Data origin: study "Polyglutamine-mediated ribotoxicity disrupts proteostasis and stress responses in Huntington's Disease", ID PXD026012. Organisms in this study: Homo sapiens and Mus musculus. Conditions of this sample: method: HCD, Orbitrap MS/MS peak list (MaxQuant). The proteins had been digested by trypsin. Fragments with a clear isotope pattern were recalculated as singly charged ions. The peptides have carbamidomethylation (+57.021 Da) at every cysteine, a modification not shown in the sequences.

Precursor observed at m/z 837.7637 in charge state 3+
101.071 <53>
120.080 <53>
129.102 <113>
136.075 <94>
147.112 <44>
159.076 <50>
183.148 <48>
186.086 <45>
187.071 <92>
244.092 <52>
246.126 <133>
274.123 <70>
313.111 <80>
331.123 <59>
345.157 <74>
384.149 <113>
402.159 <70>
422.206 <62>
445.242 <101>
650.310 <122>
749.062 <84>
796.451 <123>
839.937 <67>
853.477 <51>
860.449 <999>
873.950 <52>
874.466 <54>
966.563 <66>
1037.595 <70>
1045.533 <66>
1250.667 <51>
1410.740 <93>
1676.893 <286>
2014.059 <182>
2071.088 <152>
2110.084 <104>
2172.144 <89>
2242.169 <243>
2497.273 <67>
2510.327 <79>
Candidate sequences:
- DAGSAPLKILAQDGEGQPIDIQM[Oxidation]K (prob. 99%)
Modified residues: oxidation on M23 | Calculated monoisotopic mass: 2510.2687 Da | Bond coverage: 12 of 23 | Source protein: Filamin-B (Flnb, Q80X90) | Location: 674-697 | Observed mass: 2510.269 Da
Assigned peaks: 860.449 y7; 796.451 y7-64; 650.310 y5; 384.149 b5-18; 129.102 y1-18; 187.071 b2; 313.111 b4-18; 402.159 b5; 1037.595 b11; 1045.533 y9; 966.563 b10; 422.206 y3; 331.123 b4; 101.071 imm(Q); 244.092 b3; 853.477 b9; 159.076 a2; 186.086 internal GQ; 147.112 y1